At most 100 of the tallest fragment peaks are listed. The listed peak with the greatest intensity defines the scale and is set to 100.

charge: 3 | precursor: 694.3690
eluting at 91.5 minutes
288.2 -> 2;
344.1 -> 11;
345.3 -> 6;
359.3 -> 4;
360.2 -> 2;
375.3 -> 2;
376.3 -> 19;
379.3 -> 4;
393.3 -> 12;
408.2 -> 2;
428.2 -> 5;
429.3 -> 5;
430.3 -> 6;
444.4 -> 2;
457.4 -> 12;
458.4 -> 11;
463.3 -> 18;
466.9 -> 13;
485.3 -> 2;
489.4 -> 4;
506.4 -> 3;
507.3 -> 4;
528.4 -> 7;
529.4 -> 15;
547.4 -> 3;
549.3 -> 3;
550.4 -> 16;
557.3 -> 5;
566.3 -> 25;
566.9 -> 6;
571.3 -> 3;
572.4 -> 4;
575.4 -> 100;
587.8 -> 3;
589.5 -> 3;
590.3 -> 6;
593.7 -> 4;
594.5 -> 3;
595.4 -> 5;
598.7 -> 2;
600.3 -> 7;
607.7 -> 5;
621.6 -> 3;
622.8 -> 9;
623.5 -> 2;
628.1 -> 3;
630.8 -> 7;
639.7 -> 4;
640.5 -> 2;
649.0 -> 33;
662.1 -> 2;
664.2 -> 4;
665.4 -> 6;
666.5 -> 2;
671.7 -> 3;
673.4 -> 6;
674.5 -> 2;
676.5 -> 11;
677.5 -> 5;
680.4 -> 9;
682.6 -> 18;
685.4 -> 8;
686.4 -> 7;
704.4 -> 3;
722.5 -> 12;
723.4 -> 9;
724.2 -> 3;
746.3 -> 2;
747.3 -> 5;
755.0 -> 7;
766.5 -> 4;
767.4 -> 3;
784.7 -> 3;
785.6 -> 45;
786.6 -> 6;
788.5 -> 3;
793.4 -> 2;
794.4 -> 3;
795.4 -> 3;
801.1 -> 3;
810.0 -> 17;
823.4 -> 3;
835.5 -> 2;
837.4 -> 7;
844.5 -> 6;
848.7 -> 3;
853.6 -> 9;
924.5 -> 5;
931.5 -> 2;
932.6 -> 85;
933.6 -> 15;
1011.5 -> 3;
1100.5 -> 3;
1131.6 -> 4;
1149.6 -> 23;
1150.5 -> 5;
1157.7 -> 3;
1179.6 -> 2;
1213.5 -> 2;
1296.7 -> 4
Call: [+229.1629]-TIQNVFPQSDGDSSK[+229.1629] - 99%
Modified residues: a TMT 6/10/11-plex tag on the N-terminus and a TMT 6/10/11-plex tag on K15
Elemental formula: C84[13C]8H147N21[15N]2O31
Calculated monoisotopic mass: 2080.0842 Da
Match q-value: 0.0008
From protein: Heat shock 70 kDa protein 4L (HSPA4L, O95757)
Protein positions: 463-477
Organism: Homo sapiens
Termini: one end was not made by the enzyme
Order not shown by the fragments: T1-I2, N4-V5, P7-Q8
Fragment matches:
y1-17 359.3
y1 376.3
b5^2 393.3
b2 444.4
b6^2 466.9
y3 550.4
y9-18^2 566.3
b3 572.4
y9^2 575.4
b9^2 622.8
y10^2 649.0
y4 665.4
y4 13C 666.5
b10^2 680.4
y5-18 704.4
y5 722.5
b5 785.6
b5 13C 786.6
b13^2 810.0
y6 837.4
b14^2 853.6
y7 924.5
b6 932.6
b6 13C 933.6
y9 1149.6
y9 13C 1150.5
b8 1157.7
y10 1296.7

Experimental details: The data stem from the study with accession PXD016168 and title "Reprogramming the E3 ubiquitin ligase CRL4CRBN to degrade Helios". The sample was prepared from Homo sapiens. Experimental condition: run type: fraction series; strain: Jurkat; material: cells; health: T-cell acute lymphoblastic leukemia cell line; time: 4 hours; tmt channels: vehicle (DMSO) x3, ALV1 1 µM, ALV2 1 µM; fraction: 24. For digestion, trypsin was used. Instrument = Orbitrap Fusion Lumos; fragmentation = CID. Low-resolution MS/MS; allow 0.5 m/z on fragment masses.